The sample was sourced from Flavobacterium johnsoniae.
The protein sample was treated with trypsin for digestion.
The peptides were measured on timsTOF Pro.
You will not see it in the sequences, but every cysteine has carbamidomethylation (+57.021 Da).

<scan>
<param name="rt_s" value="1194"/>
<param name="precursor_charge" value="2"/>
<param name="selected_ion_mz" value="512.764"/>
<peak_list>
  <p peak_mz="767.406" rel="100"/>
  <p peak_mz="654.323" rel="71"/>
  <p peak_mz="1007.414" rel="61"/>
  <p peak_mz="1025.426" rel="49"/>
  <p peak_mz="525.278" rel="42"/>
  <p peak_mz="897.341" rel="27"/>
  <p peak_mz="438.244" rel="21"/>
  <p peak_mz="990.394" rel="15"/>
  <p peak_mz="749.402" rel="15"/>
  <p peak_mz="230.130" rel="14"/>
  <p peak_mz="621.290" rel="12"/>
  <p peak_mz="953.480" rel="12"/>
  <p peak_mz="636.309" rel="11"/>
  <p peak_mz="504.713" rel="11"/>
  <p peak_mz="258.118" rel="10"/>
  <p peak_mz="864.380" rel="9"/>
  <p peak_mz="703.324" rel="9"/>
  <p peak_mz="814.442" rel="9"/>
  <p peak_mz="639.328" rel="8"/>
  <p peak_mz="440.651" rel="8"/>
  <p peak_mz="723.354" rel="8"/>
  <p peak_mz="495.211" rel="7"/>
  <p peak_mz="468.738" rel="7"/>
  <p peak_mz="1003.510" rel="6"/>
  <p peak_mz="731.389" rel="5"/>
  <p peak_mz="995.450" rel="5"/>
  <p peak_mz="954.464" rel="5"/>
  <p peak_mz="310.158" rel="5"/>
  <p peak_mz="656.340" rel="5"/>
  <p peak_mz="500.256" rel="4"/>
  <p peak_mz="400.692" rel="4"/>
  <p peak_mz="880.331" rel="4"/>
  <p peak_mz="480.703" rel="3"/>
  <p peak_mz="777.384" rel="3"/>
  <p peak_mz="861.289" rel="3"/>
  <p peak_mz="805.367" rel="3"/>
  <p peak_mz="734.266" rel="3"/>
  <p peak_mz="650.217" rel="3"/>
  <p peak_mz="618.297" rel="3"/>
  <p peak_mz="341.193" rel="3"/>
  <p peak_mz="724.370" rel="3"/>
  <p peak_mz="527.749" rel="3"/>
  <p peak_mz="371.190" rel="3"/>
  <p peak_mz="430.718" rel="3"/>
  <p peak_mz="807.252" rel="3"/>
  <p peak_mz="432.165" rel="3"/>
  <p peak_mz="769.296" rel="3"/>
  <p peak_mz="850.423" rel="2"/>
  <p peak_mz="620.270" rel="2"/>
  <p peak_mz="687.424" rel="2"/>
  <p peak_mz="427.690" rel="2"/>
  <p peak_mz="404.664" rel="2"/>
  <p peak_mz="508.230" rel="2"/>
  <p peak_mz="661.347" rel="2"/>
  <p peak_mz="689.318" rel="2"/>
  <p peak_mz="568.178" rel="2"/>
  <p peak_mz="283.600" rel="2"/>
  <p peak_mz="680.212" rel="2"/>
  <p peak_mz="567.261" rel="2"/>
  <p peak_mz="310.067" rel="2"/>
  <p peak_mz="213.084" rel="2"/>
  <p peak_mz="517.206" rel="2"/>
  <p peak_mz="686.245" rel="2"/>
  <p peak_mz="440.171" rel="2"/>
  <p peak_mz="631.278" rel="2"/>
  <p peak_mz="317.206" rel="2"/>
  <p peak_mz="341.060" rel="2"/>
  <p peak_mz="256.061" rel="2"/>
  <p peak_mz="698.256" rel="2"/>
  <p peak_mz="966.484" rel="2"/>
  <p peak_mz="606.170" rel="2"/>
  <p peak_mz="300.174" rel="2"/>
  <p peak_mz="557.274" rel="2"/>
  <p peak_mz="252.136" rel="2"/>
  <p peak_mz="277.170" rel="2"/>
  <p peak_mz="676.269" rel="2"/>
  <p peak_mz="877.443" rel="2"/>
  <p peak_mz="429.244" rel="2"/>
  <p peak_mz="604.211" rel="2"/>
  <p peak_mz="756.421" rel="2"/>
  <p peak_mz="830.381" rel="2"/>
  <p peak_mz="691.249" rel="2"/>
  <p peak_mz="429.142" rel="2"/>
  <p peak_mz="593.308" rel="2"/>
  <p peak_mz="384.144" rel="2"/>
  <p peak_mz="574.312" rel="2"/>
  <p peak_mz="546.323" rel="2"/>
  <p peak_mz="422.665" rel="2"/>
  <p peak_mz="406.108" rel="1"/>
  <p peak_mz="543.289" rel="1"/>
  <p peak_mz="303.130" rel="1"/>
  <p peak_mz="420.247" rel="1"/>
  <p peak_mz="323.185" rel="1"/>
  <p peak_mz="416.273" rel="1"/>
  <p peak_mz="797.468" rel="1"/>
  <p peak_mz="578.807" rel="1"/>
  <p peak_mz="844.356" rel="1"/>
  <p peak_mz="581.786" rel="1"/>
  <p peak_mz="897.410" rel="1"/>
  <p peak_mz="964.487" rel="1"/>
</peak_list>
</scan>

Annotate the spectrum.
767.406 = y7, 654.323 = y6, 525.278 = y5, 438.244 = y4, 749.402 = y7-H2O, 230.130 = a2, 953.480 = y8, 636.309 = y6-H2O, 723.354 = b7-H2O, 468.738 = y8-NH3 2+, 500.256 = b4, 341.193 = y3, 323.185 = y3-H2O

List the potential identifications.
AWLESPGHK, firm, 99%

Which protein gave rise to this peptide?
Uncharacterized conserved protein YkwD, contains CAP (CSP/antigen 5/PR1) domain (SAMN05444388_10210, A0A1M6XVB7), residues 127 to 135.